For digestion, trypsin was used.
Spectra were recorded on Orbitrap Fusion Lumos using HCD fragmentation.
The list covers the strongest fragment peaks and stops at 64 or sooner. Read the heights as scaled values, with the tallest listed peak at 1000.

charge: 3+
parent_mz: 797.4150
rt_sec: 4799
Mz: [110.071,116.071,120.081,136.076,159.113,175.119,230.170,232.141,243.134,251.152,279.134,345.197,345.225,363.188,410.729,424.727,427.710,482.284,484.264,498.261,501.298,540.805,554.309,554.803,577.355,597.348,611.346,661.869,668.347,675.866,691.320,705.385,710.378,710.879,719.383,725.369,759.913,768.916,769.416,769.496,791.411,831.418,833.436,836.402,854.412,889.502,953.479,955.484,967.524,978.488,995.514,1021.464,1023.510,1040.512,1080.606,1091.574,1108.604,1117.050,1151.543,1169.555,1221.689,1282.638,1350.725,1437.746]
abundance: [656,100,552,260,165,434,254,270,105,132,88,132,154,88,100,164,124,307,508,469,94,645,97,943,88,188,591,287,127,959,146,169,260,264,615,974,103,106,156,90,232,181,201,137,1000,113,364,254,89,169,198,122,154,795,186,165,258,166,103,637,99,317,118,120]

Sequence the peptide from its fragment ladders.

The precursor, m/z 797.4150 with charge state 3+, has neutral mass 2389.223 Da.

The y series goes from the C-terminus, and its starting value is water plus a proton (19.018):
y1 175.119: +156.101 = R
y2 232.141: +57.022 = G
y3 345.225: +113.084 = L/I
y4 482.284: +137.059 = H
y 668.347: +186.063 = a mass that would fit W, or A + D, or E + G
y 725.369: +57.022 = G
y 854.412: +129.043 = E
y 953.479: +99.067 = V
y 1040.512: +87.033 = S
y 1169.555: +129.043 = E
y 1282.638: +113.083 = L/I
Interval from the last y ion to the full peptide (MH+): 1107.59 = a gap (residues unknown)

Take a proton (1.007) as the start and read the b series from the N-terminus:
b1 345.197: +344.190 = D with the terminal +229.16
b2 501.298: +156.101 = R
b 995.514: +494.216 = a gap (residues unknown)
b 1108.604: +113.090 = L/I
b 1221.689: +113.085 = L/I
b 1350.725: +129.036 = E
b 1437.746: +87.021 = S

Together the steps give (+229.16)-DR(494.216 Da)LLESVEG(186.063 Da)HLGR, with each open stretch written as its mass. L = Leu or Ile.

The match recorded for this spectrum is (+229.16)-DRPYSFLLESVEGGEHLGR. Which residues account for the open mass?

PYSF accounts for the 494.216 gap (calc. 494.217).
GE accounts for the 186.063 gap (calc. 186.064).
The whole peptide comes to 2389.223 Da, against 2389.223 measured.

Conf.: 99%
Assignments:
110.07: Imm-H
120.08: Imm-F
136.08: Imm-Y
175.12: y1
230.17: cleaved tag
232.14: y2
243.13: int. LE
251.15: b2++
345.20: b1
345.23: y3
363.19: y7++
424.73: b5++
427.71: y8++
482.28: y4
498.26: b6++
501.30: b2
554.80: b7++
668.35: y6
675.87: b9++
710.38: b10-H2O++
710.88: b10-H2O++ iso1
719.38: b10++
725.37: y7
759.91: b11-H2O++
768.92: b11++
769.42: b11++ iso1
791.41: precursor-H2O+++
831.42: b5-NH3
833.44: b12++
836.40: y8-H2O
854.41: y8
953.48: y9
967.52: a6
978.49: b6-NH3
995.51: b6
1023.51: b16++
1040.51: y10
1080.61: a7
1091.57: b7-NH3
1108.60: b7
1151.54: y11-H2O
1169.56: y11
1221.69: b8
1282.64: y12
1350.73: b9
1437.75: b10